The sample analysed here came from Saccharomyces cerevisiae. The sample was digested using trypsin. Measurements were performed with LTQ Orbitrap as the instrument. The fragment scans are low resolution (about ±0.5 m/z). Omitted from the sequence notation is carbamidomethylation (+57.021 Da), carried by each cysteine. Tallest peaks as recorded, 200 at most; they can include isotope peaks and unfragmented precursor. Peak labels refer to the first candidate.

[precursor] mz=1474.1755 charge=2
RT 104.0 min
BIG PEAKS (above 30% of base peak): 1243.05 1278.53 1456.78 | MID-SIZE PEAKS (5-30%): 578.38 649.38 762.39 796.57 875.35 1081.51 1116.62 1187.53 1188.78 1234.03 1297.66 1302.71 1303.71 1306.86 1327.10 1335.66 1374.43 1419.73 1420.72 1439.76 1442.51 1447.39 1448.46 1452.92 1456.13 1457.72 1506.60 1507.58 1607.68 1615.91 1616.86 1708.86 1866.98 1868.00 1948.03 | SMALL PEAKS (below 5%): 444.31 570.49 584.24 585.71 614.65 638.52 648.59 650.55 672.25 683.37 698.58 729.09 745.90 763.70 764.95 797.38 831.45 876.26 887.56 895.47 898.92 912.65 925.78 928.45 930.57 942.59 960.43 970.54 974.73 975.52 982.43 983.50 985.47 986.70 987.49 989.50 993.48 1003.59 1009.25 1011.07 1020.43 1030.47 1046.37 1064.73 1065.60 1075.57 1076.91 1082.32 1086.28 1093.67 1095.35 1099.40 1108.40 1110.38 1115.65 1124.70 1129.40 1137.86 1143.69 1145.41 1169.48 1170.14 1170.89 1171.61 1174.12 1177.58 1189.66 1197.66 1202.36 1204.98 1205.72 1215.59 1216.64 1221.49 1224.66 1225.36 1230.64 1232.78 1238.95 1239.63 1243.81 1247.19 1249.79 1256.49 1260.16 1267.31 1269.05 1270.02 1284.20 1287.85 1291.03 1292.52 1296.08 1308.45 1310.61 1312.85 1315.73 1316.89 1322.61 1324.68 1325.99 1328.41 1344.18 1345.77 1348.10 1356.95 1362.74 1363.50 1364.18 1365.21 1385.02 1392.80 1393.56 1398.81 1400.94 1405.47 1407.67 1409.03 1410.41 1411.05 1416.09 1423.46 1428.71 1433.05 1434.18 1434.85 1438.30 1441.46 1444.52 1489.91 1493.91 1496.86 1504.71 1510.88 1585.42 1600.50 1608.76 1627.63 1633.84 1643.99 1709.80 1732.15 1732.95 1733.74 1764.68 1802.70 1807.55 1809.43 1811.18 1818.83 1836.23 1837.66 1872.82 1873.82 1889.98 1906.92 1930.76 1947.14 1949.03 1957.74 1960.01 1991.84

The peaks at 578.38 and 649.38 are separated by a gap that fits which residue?
Gap of 71.00 observed, consistent with residue mass 71.04 for alanine (A).

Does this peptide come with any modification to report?
No modifications to list.

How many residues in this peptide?
29 residues long.

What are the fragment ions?
1243.05 [y25^2]; 1278.53 [y26^2]; 1419.73 [y14]; 1506.60 [y15]; 1234.03 [y25-H2O^2 or y25-NH3^2]; 1420.72 [y14 isotope]; 649.38 [y6]; 875.35 [y8]; 762.39 [y7]; 1187.53 [y11-NH3]; 578.38 [y5]; 1507.58 [y15 isotope]; 1868.00 [y19 isotope]; 1866.98 [y19]; 1708.86 [y17]; 1081.51 [b10]; 1709.80 [y17 isotope]; 1441.46 [b14]; 876.26 [y8 isotope]; 1221.49 [b12-H2O]; 1362.74 [y13]; 1873.82 [b19 isotope]; 1872.82 [b19]; 1423.46 [b14-H2O]; 1082.32 [b10 isotope]; 1075.57 [y10]; 1110.38 [a11]; 650.55 [y6 isotope]

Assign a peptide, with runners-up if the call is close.
MFNAPSDTGCGTTTSGGTESLLLACLSAK
P(correct): 0.99

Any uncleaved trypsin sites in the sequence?
None were missed.

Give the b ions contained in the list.
b10, b14 and b19.